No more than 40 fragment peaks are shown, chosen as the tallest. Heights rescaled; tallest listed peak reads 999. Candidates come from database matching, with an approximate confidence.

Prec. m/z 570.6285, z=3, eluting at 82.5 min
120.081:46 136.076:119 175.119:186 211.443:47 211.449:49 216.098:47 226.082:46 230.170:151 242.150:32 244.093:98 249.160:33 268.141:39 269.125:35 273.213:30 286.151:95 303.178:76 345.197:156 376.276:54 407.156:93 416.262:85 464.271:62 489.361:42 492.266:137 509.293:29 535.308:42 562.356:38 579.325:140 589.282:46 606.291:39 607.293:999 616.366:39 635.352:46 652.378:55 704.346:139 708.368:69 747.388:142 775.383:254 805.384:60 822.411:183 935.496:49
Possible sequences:
1) [TMT6plex]-DFDPAINEYLQR (almost certain, 99%)
Modified residues: a TMT 6/10/11-plex tag on the N-terminus
Chemical formula: C74[13C]4H117N18[15N]O24
Theoretical neutral mass: 1708.8623 Da
Observed mass: 1708.864 Da
Order not shown by the fragments: none
Identified fragments:
y1 +R: 175.119
y2 +Q: 303.178
y3 +L: 416.262
y4 +Y: 579.325
y5 +E: 708.368
y6 +N: 822.411
y7 +I: 935.496
b1 +[TMT6plex]-D: 345.197
b2 +F: 492.266
b3 +D: 607.293
b4 +P: 704.346
b5 +A: 775.383
y2-NH3: 286.151
y6-NH3: 805.384
b3-H2O: 589.282
a2: 464.271
a5: 747.388
internal NE-CO: 216.098
internal NE-H2O: 226.082
internal LQ: 242.150
internal NE: 244.093
internal NEY: 407.156
imm. F: 120.081
imm. Y: 136.076
whole tag: 230.170

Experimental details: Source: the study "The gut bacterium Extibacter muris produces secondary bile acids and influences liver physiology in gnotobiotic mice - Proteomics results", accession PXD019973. The sample was prepared from Mus musculus. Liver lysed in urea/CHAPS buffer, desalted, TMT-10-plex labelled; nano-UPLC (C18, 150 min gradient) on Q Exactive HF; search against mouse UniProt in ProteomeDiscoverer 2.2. Peptides were generated by digestion with trypsin. The experiment used Q Exactive HF as its mass spectrometer.